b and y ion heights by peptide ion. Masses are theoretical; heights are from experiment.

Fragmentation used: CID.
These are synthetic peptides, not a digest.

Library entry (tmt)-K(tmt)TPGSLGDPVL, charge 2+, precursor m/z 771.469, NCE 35
328.223	1	y3
465.295	2	b5^2+
521.837	2	b6^2+
550.347	1	b7^2+
587.428	2	b1
607.861	100	b8^2+
656.387	6	b9^2+
688.476	2	b2
705.922	21	b10^2+
854.462	2	y9
1099.688	1	b7
1214.714	7	b8

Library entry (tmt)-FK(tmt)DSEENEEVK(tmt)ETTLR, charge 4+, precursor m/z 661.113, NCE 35
367.752	4	b2^2+
377.239	5	b1
389.251	7	y3
425.265	100	b3^2+
468.781	3	b4^2+
488.803	4	y6^2+
490.298	15	y4
533.303	15	b5^2+
538.337	29	y7^2+
597.824	19	b6^2+
619.341	4	y5
654.845	4	b7^2+
667.380	1	y9^2+
675.037	15	b11^3+
719.367	15	b8^2+
724.401	15	y10^2+
755.737	10	y15^3+
783.888	19	b9^2+
785.416	21	b14^3+
788.923	15	y11^2+
823.111	29	b15^3+
833.422	5	b10^2+
849.523	1	b3
853.444	3	y12^2+
896.960	45	y13^2+
954.473	5	y14^2+
976.599	3	y6

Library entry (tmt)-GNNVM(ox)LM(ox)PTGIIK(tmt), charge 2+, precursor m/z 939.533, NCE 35
376.276	50	y1
489.360	25	y2
614.346	25	b4
857.566	100	y6
874.465	25	b6
1021.501	50	b7
1502.791	25	b12

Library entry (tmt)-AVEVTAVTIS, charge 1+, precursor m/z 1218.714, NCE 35
400.276	2	b2
529.318	11	b3
628.387	11	b4
729.434	12	b5
800.472	69	b6
899.540	100	b7
1000.588	100	b8
1113.672	77	b9

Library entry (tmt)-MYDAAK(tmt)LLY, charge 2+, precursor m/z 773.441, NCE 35
361.211	10	b1
524.274	7	b2
569.820	47	b6^2+
626.362	84	b7^2+
639.301	65	b3
682.904	100	b8^2+
710.338	7	b4
765.507	4	y4
781.375	5	b5
836.544	6	y5
907.581	54	y6
1022.608	11	y7
1138.633	1	b6
1185.672	15	y8

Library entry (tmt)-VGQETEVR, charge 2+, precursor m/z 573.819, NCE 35
175.119	7	y1
274.187	55	y2
329.239	8	b1
386.260	3	b2
403.230	1	y3
504.278	21	y4
514.319	7	b3
633.320	2	y5
643.361	25	b4
744.409	9	b5
761.379	2	y6
818.400	24	y7
873.452	100	b6
972.520	17	b7

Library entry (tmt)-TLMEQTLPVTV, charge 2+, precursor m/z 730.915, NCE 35
415.255	54	y4
528.339	4	y5
629.387	4	y6
1046.575	100	b7
1242.697	7	b9

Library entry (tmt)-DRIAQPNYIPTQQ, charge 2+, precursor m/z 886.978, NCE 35
275.135	1	y2
345.197	3	b1
376.183	1	y3
455.769	5	b6^2+
473.235	38	y4
501.298	2	b2
512.790	4	b7^2+
586.320	6	y5
594.322	17	b8^2+
614.382	1	b3
650.864	24	b9^2+
685.419	6	b4
699.391	3	b10^2+
749.383	5	y6
749.914	2	b11^2+
813.478	47	b5
960.479	10	y8
1024.574	4	b7
1159.574	3	y10
1187.637	14	b8
1272.658	19	y11
1300.721	100	b9
1428.759	4	y12
1498.822	3	b11

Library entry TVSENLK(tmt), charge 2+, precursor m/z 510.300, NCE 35
201.123	17	b2
288.155	5	b3
366.726	3	y4^2+
376.276	100	y1
410.242	71	y5^2+
417.198	9	b4
459.777	4	y6^2+
489.360	51	y2
531.241	7	b5
603.403	28	y3
644.325	19	b6
732.445	9	y4
819.477	60	y5

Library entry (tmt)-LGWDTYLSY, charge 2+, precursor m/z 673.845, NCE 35
269.113	50	y2
343.254	6	b1
382.197	10	y3
400.276	2	b2
545.261	6	y4
586.355	6	b3
646.308	60	y5
701.382	6	b4
761.335	4	y6
802.430	10	b5
965.493	46	b6
1004.436	2	y8
1078.577	100	b7
1165.609	35	b8

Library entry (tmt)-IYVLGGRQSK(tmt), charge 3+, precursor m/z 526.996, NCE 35
188.642	3	y1^2+
343.254	38	b1
374.237	3	y4^2+
376.276	41	y1
402.748	7	y5^2+
431.259	10	y6^2+
463.308	66	y2
487.801	17	y7^2+
494.811	72	b7^2+
506.318	48	b2
537.335	21	y8^2+
558.840	7	b8^2+
591.366	69	y3
602.356	14	b9^2+
605.386	55	b3
618.867	100	y9^2+
718.470	41	b4
775.492	17	b5
832.513	14	b6
861.510	7	y6

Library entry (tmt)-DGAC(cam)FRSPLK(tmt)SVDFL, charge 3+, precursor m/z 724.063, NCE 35
345.197	60	b1
468.732	40	b6^2+
469.281	40	y6^2+
473.256	20	b3
512.248	40	b7^2+
633.286	100	b4
695.916	40	y10^2+
780.355	20	b5
913.495	100	y14^2+
937.556	40	y6
946.509	20	b13^2+
1147.692	40	y8
1234.724	20	y9